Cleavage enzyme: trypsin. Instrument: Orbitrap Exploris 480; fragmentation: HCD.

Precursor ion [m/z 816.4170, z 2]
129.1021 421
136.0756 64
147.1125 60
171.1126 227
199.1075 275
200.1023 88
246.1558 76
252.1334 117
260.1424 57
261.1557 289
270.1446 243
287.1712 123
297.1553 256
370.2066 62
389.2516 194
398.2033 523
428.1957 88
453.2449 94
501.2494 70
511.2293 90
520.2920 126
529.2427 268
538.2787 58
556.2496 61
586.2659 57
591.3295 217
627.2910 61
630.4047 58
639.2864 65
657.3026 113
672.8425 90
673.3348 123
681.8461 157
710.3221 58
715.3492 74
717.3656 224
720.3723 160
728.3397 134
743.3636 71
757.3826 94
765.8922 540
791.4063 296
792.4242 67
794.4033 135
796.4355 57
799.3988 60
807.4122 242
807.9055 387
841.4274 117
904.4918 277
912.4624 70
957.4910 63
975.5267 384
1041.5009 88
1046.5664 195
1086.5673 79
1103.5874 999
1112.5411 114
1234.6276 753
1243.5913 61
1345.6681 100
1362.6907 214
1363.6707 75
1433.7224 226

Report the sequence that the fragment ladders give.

Since the precursor at m/z 816.4170 has charge 2+, its neutral mass is 1630.819 Da.

y series | from C-terminus | start H2O + H+ (19.018):
y1 147.1125: +128.0947 = K
y2 261.1557: +114.0432 = N
y3 389.2516: +128.0959 = K
y4 520.2920: +131.0404 = M
y5 591.3295: +71.0375 = A
y6 720.3723: +129.0428 = E
y7 791.4063: +71.0340 = A
y8 904.4918: +113.0855 = L/I
y9 975.5267: +71.0349 = A
y10 1046.5664: +71.0397 = A
y11 1103.5874: +57.0210 = G
y12 1234.6276: +131.0402 = M
y13 1362.6907: +128.0631 = Q
y14 1433.7224: +71.0317 = A
MH+ - last y ion: 198.10 = a gap that could be P + T

Reading the b ions from the N-terminus, with a proton (1.007) as the start:
b2 199.1075: +198.1002 = a gap that could be P + T
b3 270.1446: +71.0371 = A
b4 398.2033: +128.0587 = Q
b5 529.2427: +131.0394 = M
b6 586.2659: +57.0232 = G
b7 657.3026: +71.0367 = A
b8 728.3397: +71.0371 = A
b9 841.4274: +113.0877 = L/I
b10 912.4624: +71.0350 = A
b11 1041.5009: +129.0385 = E
b12 1112.5411: +71.0402 = A
b13 1243.5913: +131.0502 = M
Subtracting water and the last b ion from MH+: 370.22 = a gap (residues unknown)

Reading, N- to C-terminus: [198.1002]AQMGAALAEAMKNK (unresolved stretches are given as masses). L stands for leucine or isoleucine, which have the same mass.

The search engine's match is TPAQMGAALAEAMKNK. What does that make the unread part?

The gap of 198.1002 is TP, calculated 198.100.
The peptide's calculated mass is 1630.817 Da.

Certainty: confident, 99%
Peaks accounted for: y1 (147.11); y2 (261.16); y3 (389.25); y4 (520.29); y5 (591.33); y6 (720.37); y7 (791.41); y8 (904.49); y9 (975.53); y10 (1046.57); y11 (1103.59); y12 (1234.63); y13 (1362.69); y13++ (681.85); y14 (1433.72); y14++ (717.37); y15++ (765.89); b2 (199.11); b3 (270.14); b4 (398.20); b5 (529.24); b6 (586.27); b7 (657.30); b8 (728.34); b9 (841.43); b10 (912.46); b11 (1041.50); b12 (1112.54); b13 (1243.59); b15++ (743.36); y1-H2O (129.10); y11-NH3 (1086.57); y13-NH3 (1345.67); y13-H2O++ (672.84); y13-NH3++ (673.33); y15-NH3++ (757.38); b3-H2O (252.13); b5-H2O (511.23); b7-H2O (639.29); b8-H2O (710.32); a2 (171.11); a4 (370.21); a5 (501.25); p-H2O++ (807.41); p-NH3++ (807.91); int AQ (200.10); int MK (260.14); int PAQ (297.16); int PAQM (428.20)